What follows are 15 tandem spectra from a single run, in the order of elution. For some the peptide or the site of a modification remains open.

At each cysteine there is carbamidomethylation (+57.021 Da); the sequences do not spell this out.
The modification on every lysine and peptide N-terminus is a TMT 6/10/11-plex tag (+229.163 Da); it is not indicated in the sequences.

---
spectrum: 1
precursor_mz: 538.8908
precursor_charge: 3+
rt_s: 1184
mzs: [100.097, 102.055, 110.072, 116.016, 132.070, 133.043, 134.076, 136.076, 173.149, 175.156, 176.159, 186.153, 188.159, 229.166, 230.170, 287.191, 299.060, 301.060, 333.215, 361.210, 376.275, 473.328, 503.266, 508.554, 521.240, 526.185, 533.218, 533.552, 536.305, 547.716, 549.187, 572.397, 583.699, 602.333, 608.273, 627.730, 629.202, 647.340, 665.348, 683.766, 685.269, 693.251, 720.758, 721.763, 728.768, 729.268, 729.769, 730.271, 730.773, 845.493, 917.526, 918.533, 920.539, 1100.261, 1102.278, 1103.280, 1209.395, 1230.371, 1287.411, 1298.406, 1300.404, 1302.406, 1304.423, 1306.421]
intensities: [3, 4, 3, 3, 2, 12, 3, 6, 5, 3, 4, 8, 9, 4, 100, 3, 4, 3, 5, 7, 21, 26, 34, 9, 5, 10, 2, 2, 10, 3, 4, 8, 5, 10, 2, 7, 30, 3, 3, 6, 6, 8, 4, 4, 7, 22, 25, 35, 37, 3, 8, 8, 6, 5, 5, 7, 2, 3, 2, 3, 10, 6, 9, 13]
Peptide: MCSCCECK, carrying a sodium ion in place of a proton (+21.982 Da) at an undetermined site (40%); else other (60%)
Matched peaks: cleaved tag at 230.17, y_1 at 376.28, imm C(cam) at 133.04, y_2 at 536.31, b_1 at 361.21, y_7^2 at 627.73, a_1 at 333.22, b_2 at 521.24, y_6^2 at 547.72, precursor-NH3^3 iso1 at 533.55, b_3 at 608.27, precursor-NH3^3 at 533.22

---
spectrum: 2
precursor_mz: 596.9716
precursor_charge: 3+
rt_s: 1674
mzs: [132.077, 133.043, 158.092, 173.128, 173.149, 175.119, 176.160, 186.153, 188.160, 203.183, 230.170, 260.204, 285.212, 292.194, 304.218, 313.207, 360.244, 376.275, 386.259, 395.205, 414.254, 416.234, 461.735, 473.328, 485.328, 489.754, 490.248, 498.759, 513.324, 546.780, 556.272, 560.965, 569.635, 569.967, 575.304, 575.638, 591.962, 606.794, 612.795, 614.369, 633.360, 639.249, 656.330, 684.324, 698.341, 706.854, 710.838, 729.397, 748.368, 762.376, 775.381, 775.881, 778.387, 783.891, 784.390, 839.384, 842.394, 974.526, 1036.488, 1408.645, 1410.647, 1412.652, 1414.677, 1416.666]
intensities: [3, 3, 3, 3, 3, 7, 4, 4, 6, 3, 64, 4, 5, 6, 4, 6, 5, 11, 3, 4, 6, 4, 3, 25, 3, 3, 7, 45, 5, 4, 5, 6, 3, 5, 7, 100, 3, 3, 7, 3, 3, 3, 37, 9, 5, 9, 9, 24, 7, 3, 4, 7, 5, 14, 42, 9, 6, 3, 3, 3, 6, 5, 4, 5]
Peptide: M[Oxidation]TVTDQVNCPK, carrying a sodium ion in place of a proton (+21.982 Da) at an undetermined site (90%)
Organism: Homo sapiens
Matched peaks: precursor-CH4SO^3 at 575.64, cleaved tag at 230.17, y_9^2 at 656.33, y_2 at 473.33, y_1 at 376.28, y_10^2 at 706.85, b_2-CH4SO at 414.25, y_10-NH3^2 at 698.34, y_7^2 at 556.27, b_3-CH4SO at 513.32, y_8^2 at 606.79, b_4-CH4SO at 614.37, imm C(cam) at 133.04, y_3 at 633.36, y_6 at 974.53

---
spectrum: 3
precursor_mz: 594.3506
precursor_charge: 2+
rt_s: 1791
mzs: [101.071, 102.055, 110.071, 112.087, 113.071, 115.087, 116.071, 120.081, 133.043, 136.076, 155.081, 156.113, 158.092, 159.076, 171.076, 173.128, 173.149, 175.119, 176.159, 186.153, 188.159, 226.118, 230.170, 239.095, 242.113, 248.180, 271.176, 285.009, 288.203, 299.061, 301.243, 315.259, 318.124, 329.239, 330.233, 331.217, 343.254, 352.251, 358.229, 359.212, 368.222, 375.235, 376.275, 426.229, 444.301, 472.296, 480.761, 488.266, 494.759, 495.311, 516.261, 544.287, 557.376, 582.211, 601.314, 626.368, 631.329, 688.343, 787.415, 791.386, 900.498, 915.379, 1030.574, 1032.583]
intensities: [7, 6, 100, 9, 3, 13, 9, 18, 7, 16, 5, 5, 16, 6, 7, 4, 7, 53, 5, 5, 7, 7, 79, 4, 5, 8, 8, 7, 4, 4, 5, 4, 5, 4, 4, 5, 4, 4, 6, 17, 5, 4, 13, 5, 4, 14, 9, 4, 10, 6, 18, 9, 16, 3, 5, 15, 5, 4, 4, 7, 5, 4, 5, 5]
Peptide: QASN[Deamidated]GVLIR (95%)
Mods: deamidation on N4
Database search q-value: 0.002
Organism: Homo sapiens
Matched peaks: cleaved tag at 230.17, y_1 at 175.12, y_1-NH3 at 158.09, y_5 at 557.38, imm R-NH3 at 112.09, y_2-NH3 at 271.18, imm Q at 101.07, b_1 at 358.23, b_4 at 631.33, b_7 at 900.50, a_1 at 330.23, y_2 at 288.20, b_5 at 688.34, b_6 at 787.42

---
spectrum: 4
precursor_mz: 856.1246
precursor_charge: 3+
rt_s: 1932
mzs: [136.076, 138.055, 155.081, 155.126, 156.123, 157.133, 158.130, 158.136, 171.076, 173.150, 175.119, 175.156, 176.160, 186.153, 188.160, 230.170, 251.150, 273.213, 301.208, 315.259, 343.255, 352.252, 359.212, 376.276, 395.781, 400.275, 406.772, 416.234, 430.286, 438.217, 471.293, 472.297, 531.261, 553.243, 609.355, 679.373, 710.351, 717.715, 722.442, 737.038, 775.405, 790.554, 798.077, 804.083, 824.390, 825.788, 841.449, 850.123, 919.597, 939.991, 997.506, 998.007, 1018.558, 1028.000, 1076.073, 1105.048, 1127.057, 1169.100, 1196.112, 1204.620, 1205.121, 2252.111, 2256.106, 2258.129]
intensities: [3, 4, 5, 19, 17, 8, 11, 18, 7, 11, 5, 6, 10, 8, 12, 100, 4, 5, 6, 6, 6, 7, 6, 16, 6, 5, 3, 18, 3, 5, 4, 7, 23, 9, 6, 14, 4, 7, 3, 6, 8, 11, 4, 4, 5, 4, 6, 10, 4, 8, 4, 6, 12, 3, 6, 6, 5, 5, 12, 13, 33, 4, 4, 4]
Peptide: ADDKETCFAEEGKK plus a sodium ion in place of a proton (+21.982 Da), site not determined (90%)
Organism: Homo sapiens
Matched peaks: cleaved tag at 230.17, b_3 at 531.26, b_2 at 416.23, y_1 at 376.28, y_11^3 at 679.37, y_11^2 at 1018.56, y_3 at 790.55, precursor-H2O^3 at 850.12, y_9^2 at 775.41, y_12^3 at 717.72, y_12^2 at 1076.07, b_1 at 301.21, y_3^2 at 395.78, b_10^2 at 824.39, a_1 at 273.21, y_4 at 919.60

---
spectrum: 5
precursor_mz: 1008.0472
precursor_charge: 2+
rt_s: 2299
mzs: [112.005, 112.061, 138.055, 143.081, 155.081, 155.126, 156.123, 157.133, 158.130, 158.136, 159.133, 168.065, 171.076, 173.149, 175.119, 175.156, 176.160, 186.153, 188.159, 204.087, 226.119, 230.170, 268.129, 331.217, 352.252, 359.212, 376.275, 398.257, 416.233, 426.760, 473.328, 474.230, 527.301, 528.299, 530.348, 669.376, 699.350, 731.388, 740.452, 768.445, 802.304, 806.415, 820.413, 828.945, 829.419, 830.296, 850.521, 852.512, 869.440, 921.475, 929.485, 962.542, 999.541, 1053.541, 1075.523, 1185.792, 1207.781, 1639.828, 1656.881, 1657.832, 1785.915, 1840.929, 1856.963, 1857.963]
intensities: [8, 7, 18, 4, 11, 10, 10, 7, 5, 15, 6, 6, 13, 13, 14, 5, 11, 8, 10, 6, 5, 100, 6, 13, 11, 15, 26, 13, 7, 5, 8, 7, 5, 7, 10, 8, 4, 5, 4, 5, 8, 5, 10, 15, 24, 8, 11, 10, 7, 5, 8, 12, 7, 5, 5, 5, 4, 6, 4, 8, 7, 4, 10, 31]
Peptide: ECCEKPLLEK plus a sodium ion in place of a proton (+21.982 Da), site not determined (90%)
Organism: Homo sapiens
Matched peaks: cleaved tag at 230.17, y_1 at 376.28, b_1 at 359.21, y_9^2 at 828.95, a_1 at 331.22, y_5 at 850.52, b_9^2 at 820.41, precursor-NH3^2 at 999.54, b_9 at 1639.83, y_2 at 527.30, y_6 at 1207.78, y_9 at 1656.88

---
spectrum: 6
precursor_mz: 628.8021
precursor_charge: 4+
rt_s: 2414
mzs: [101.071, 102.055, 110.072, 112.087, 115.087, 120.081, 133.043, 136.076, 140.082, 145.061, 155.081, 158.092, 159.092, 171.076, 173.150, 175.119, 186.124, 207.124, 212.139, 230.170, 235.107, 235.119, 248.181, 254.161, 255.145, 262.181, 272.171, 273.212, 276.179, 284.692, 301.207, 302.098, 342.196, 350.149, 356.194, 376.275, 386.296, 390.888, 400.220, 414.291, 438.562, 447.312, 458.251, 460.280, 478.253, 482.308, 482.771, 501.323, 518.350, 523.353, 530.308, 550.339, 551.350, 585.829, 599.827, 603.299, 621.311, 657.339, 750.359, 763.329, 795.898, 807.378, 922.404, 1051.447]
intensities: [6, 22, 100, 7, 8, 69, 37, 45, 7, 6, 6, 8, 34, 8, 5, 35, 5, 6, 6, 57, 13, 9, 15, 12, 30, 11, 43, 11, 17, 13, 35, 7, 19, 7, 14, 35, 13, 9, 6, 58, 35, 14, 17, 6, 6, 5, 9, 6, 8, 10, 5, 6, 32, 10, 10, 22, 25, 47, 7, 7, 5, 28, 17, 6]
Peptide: AIHCPRPHDFEN[Deamidated]GEYWPR selected as M+1 (90%)
Mods: deamidation on N12
Organism: Homo sapiens
Matched peaks: imm H at 110.07, imm F at 120.08, b_2 at 414.29, cleaved tag at 230.17, b_9^2 at 657.34, imm Y at 136.08, y_2 at 272.17, imm C(cam) at 133.04, y_1 at 175.12, b_1 at 301.21, b_9^3 at 438.56, imm W at 159.09, b_3 at 551.35, y_2-NH3 at 255.15, y_6 at 807.38, y_4 at 621.31, imm E at 102.06, y_4-H2O at 603.30, y_3 at 458.25, b_3^2 at 276.18, y_7 at 922.40, b_4^2 at 356.19, a_2 at 386.30, y_2-H2O at 254.16, a_1 at 273.21, b_8^2 at 599.83, a_3 at 523.35, int. PH at 235.12, b_6^2 at 482.77, y_1-NH3 at 158.09, int. EN[Deamidated]G at 302.10, int. YW at 350.15, imm R-NH3 at 112.09, y_5 at 750.36, b_8^3 at 400.22, int. PH-CO at 207.12, y_8 at 1051.45

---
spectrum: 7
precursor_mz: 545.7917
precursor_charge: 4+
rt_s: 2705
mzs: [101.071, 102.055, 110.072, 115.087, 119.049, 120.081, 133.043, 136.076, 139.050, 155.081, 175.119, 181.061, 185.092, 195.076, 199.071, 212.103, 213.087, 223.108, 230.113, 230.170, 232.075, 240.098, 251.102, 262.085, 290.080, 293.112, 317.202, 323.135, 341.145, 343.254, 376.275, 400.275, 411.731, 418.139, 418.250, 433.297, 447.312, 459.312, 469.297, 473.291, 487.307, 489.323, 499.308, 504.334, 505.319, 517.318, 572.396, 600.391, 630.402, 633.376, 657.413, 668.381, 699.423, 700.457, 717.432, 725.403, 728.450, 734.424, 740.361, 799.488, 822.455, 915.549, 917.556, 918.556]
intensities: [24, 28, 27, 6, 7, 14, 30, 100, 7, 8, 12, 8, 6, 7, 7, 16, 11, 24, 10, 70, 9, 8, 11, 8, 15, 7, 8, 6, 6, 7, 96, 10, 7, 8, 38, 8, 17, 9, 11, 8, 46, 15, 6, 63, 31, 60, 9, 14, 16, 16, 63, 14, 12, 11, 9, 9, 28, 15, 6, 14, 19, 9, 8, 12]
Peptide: LGSLGAACEQTQTEGAK selected as M+1 (99%)
Mods: only the fixed ones
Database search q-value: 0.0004
Organism: Homo sapiens
Matched peaks: y_1 at 376.28, cleaved tag at 230.17, y_3 at 504.33, b_5 at 657.41, b_3 at 487.31, imm C(cam) at 133.04, b_6 at 728.45, imm E at 102.06, imm Q at 101.07, y_2 at 447.31, y_4 at 633.38, y_5 at 734.42, b_4 at 600.39, b_7 at 799.49, b_3-H2O at 469.30, a_6 at 700.46, b_2 at 400.28, a_3 at 459.31, a_4 at 572.40, int. CEQ at 418.14, b_1 at 343.25

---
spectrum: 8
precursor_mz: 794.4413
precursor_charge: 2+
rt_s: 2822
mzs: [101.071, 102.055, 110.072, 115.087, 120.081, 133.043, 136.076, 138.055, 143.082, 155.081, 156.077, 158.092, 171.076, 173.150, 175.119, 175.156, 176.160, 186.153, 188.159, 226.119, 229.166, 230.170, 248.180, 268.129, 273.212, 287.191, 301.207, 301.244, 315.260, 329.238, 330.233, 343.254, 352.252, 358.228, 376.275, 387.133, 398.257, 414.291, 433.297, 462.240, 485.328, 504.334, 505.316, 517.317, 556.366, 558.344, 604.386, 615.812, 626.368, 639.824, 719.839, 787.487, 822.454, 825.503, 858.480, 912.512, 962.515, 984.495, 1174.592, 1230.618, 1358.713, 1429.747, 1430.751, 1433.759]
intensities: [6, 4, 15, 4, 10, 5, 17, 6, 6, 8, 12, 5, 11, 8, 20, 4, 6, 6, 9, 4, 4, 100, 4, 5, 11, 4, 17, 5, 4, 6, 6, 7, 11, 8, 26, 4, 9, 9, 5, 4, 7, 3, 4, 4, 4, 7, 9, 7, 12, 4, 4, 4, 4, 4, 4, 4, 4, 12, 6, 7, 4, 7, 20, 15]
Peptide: ALAAAGYDVEK with a sodium ion in place of a proton (+21.982 Da); the site is not settled (90%)
Matched peaks: cleaved tag at 230.17, y_1 at 376.28, imm Y at 136.08, b_1 at 301.21, b_8 at 984.50, a_1 at 273.21, b_2 at 414.29, y_3 at 604.39, b_3 at 485.33, y_9 at 1174.59, y_2 at 505.32, b_4 at 556.37, imm E at 102.06

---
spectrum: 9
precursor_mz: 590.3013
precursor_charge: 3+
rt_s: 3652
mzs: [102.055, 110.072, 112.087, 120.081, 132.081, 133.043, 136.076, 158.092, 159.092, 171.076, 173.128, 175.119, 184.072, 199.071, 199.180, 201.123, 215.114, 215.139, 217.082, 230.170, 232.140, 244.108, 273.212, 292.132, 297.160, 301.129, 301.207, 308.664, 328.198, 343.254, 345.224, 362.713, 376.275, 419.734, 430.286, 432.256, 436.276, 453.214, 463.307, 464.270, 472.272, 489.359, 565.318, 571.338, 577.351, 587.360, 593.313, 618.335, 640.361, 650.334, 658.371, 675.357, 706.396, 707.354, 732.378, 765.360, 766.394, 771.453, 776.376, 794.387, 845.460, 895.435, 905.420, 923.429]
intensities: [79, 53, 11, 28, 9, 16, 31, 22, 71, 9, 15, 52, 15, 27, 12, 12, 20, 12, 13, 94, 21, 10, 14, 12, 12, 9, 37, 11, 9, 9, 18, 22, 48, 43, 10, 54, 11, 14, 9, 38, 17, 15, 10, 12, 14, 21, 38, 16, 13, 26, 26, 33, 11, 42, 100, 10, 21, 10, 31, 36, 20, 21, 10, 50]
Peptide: AYEGGSELGGWSLGR selected as M+1 (99%)
Mods: only the fixed ones
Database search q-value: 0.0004
Organism: Homo sapiens
Matched peaks: y_7 at 732.38, cleaved tag at 230.17, imm E at 102.06, imm W at 159.09, y_4 at 432.26, y_1 at 175.12, b_7 at 923.43, b_5 at 707.35, b_2 at 464.27, b_3 at 593.31, b_1 at 301.21, b_6 at 794.39, y_6 at 675.36, imm Y at 136.08, b_6-H2O at 776.38, int. SE-H2O at 199.07, b_4 at 650.33, y_1-NH3 at 158.09, a_6 at 766.39, a_7 at 895.44, y_2 at 232.14, y_8 at 845.46, y_2-NH3 at 215.11, y_3 at 345.22, y_5 at 618.34, int. SL-CO at 173.13, a_1 at 273.21, int. SE at 217.08, int. SL at 201.12, imm R-NH3 at 112.09, a_2 at 436.28, a_3 at 565.32, int. GW at 244.11, b_7-H2O at 905.42, y_3-NH3 at 328.20, int. GGW at 301.13

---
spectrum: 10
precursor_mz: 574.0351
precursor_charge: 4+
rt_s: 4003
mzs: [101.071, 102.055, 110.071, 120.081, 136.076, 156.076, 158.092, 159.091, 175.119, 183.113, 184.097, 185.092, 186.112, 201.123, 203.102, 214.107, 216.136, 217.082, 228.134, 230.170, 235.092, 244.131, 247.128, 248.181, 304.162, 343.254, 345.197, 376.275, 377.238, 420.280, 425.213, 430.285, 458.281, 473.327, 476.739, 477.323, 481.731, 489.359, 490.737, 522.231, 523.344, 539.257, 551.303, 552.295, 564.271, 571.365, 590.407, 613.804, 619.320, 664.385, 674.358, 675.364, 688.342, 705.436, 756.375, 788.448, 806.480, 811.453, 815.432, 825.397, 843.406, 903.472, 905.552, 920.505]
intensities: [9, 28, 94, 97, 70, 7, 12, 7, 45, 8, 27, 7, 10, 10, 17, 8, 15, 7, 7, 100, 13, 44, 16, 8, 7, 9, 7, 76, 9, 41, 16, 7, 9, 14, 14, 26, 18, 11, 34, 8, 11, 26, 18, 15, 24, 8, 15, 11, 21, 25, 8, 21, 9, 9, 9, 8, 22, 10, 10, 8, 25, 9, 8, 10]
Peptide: YAEYSHFVLGN[Deamidated]ELNSYR selected as M+1 (80%); else YAEYSHFVLGNELNSYR selected as M+2 (5%)
Deamidation and a 13C precursor both add about 1 Da.
Organism: Homo sapiens
Matched peaks, taking the likeliest candidate: cleaved tag at 230.17, imm F at 120.08, imm H at 110.07, imm Y at 136.08, y_1 at 175.12, b_6^2 at 490.74, imm E at 102.06, y_4 at 539.26, b_5 at 843.41, b_7^2 at 564.27, b_6-H2O^2 at 481.73, y_3 at 425.21, y_1-NH3 at 158.09, b_8^2 at 613.80, b_4 at 756.38, y_4-NH3 at 522.23, b_5-H2O at 825.40

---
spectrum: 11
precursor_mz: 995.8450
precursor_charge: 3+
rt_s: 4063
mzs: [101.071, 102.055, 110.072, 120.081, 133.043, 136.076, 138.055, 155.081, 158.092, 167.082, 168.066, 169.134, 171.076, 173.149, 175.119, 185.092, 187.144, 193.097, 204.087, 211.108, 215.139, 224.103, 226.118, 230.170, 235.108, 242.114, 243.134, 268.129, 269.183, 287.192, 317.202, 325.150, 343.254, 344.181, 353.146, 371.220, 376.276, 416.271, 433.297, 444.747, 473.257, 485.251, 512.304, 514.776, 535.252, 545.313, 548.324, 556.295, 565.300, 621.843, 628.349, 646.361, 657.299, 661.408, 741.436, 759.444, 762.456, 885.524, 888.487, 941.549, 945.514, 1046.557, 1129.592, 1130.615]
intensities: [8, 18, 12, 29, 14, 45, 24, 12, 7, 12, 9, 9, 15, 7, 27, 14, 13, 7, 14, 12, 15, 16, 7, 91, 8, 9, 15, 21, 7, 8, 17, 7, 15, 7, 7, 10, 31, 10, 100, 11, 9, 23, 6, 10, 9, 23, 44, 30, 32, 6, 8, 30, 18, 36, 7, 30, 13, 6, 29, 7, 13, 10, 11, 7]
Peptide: SVETLEGTTLEVGCSGDM[Oxidation]LTINGK (90%)
Mods: oxidation on M18
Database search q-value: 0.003
Organism: Homo sapiens
Termini: one end was not made by the enzyme
Matched peaks: y_2 at 433.30, cleaved tag at 230.17, y_1 at 376.28, b_5 at 759.44, b_4 at 646.36, b_6 at 888.49, b_3 at 545.31, imm E at 102.06, b_1 at 317.20, imm C(cam) at 133.04, b_7 at 945.51, b_9-H2O at 1129.59, b_2 at 416.27, b_8 at 1046.56, b_4-H2O at 628.35, int. ETL at 344.18, b_5-H2O at 741.44

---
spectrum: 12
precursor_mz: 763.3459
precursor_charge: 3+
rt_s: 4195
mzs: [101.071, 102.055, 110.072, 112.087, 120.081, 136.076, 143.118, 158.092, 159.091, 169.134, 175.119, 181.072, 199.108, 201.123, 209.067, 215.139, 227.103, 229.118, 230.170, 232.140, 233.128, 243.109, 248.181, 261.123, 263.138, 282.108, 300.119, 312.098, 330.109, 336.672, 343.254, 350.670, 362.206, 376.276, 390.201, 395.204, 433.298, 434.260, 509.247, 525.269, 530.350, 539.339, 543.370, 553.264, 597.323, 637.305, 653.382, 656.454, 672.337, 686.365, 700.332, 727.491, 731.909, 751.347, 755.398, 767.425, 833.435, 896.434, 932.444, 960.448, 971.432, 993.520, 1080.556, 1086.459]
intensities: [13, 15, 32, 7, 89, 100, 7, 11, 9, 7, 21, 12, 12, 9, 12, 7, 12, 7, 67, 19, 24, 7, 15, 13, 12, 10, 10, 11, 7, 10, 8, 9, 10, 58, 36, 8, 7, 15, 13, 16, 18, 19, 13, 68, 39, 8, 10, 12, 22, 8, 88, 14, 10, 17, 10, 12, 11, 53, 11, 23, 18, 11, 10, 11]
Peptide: CYFPYLEN[Deamidated]GYNQNYGR (90%)
Mods: deamidation on N8
Matched peaks: imm Y at 136.08, imm F at 120.08, b_3 at 700.33, b_2 at 553.26, cleaved tag at 230.17, b_1 at 390.20, int. PY-CO at 233.13, b_5 at 960.45, a_3 at 672.34, y_1 at 175.12, y_2 at 232.14, y_8 at 971.43, y_6 at 751.35, a_2 at 525.27, imm E at 102.06, int. PY at 261.12, y_4 at 509.25, imm Q at 101.07, y_9 at 1086.46, y_1-NH3 at 158.09, a_1 at 362.21, y_3 at 395.20, y_5 at 637.31, imm R-NH3 at 112.09, int. NQ at 243.11

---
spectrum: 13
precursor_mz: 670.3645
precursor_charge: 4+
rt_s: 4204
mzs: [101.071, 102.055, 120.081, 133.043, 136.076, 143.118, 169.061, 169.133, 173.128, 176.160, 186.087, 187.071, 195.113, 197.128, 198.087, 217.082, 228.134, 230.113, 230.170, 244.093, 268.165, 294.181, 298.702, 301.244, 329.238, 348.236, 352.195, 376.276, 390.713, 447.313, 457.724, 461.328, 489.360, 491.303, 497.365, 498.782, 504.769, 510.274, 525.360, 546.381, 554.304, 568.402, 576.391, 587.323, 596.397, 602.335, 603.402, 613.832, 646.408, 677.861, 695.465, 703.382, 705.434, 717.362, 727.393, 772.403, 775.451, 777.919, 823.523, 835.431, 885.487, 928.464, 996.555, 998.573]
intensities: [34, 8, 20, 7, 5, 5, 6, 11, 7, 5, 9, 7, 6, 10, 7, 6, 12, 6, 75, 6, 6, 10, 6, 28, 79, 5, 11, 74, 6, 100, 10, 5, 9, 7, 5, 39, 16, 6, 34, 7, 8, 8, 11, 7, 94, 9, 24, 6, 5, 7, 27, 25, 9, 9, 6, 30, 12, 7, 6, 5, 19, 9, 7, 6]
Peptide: unidentified

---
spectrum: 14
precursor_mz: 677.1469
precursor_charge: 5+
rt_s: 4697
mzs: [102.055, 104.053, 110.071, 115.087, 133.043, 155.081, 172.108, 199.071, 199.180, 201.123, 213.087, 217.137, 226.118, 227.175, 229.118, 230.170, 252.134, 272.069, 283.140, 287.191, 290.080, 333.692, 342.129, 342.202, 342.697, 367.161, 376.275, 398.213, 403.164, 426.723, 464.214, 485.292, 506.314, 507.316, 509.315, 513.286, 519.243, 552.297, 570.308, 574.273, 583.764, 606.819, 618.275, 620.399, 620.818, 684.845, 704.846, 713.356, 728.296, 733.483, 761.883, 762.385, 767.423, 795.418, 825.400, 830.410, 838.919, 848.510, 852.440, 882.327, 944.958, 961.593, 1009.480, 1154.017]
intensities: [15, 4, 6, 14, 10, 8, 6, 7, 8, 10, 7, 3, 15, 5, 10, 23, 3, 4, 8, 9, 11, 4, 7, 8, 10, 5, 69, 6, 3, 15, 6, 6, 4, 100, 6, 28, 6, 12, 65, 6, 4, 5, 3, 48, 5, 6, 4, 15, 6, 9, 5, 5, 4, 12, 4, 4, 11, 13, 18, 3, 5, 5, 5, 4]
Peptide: GPEGPQGPPGHQGPPGPDECEILDIIMK selected as M+1 (99%)
Mods: only the fixed ones
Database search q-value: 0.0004
Organism: Homo sapiens
Matched peaks: y_2 at 507.32, y_1 at 376.28, b_4 at 570.31, y_3 at 620.40, b_3 at 513.29, cleaved tag at 230.17, b_7 at 852.44, int. PQ at 226.12, b_13^2 at 713.36, imm E at 102.06, y_5 at 848.51, b_4-H2O at 552.30, b_6 at 795.42, int. EC at 290.08, b_16^2 at 838.92, imm C(cam) at 133.04, int. LD-CO at 201.12, int. LD at 229.12, y_4 at 733.48, b_1 at 287.19, int. ILD at 342.20, int. IL-CO at 199.18, int. GP at 155.08, int. GPQ at 283.14, int. PD at 213.09, int. PDE at 342.13, int. PPGHQG at 574.27, a_3 at 485.29, int. PPGPD at 464.21, imm H at 110.07, b_12^2 at 684.85, int. PGPD at 367.16, b_14^2 iso1 at 762.39, b_18^2 at 944.96, b_19^2 at 1009.48, b_14^2 at 761.88, y_6 at 961.59, int. IL at 227.18, b_11^2 at 620.82, imm M at 104.05, b_21^2 at 1154.02, b_16-NH3^2 at 830.41, int. EC-H2O at 272.07, a_6 at 767.42, b_13-NH3^2 at 704.85, int. CEI at 403.16, int. GPP at 252.13

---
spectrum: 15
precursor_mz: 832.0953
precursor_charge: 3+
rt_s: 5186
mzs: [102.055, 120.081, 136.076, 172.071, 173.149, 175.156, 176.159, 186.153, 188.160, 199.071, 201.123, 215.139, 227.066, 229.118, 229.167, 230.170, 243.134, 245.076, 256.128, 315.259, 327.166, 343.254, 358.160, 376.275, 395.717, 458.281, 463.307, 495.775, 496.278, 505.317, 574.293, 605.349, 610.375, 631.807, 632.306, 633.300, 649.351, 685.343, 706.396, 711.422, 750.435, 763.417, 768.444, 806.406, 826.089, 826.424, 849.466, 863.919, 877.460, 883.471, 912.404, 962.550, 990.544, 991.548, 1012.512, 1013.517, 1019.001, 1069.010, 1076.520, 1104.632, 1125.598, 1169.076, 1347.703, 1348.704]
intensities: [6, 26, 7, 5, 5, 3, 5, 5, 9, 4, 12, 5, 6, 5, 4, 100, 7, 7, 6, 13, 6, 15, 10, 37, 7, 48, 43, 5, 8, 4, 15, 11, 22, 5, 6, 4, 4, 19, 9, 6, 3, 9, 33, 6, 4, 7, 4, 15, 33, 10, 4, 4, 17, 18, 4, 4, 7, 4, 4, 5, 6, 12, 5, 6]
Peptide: LDFTGNLIEDIEDGTFSK + a sodium ion in place of a proton (+21.982 Da) (site open) (90%)
Organism: Homo sapiens
Matched peaks: cleaved tag at 230.17, b_2 at 458.28, y_2 at 463.31, y_1 at 376.28, y_5 at 768.44, b_6 at 877.46, imm F at 120.08, y_3 at 610.38, b_7 iso1 at 991.55, b_7 at 990.54, b_1 at 343.25, a_1 at 315.26, b_3 at 605.35, int. IED at 358.16, y_6 at 883.47, b_4 at 706.40, b_5 at 763.42, int. ED at 245.08, y_16^2 at 1019.00, int. IE at 243.13, precursor-NH3^3 at 826.42, int. ED-H2O at 227.07, y_8 at 1125.60, y_4 at 711.42, y_9^2 iso1 at 632.31, imm E at 102.06, int. IE-CO at 215.14, int. GN at 172.07, y_9^2 at 631.81, y_7 iso1 at 1013.52, a_6 at 849.47, a_7 at 962.55, y_7 at 1012.51, precursor-H2O^3 at 826.09, y_17^2 at 1076.52, y_5-H2O at 750.44

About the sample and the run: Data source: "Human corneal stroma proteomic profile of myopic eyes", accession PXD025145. In terms of species, the sample is from Homo sapiens. Cross-sectional case-control study comparing the corneal stroma proteome of eyes with low versus high myopia, using lenticules removed during small incision lenticule extraction surgery. Nine eyes per group were pooled into three mixtures per group, labelled with TMT and analysed together in one multiplex split into fractions; key proteins were validated by PRM. Lenticule stroma pooled, SDT lysis, FASP trypsin digestion, TMT labelling (6 channels), high-pH reversed-phase fractionation; nano-LC C18, Q Exactive positive mode, data-dependent top-10 HCD. Peptides were generated by digestion with trypsin. Peptides were fragmented with HCD and the spectra were recorded on Q Exactive.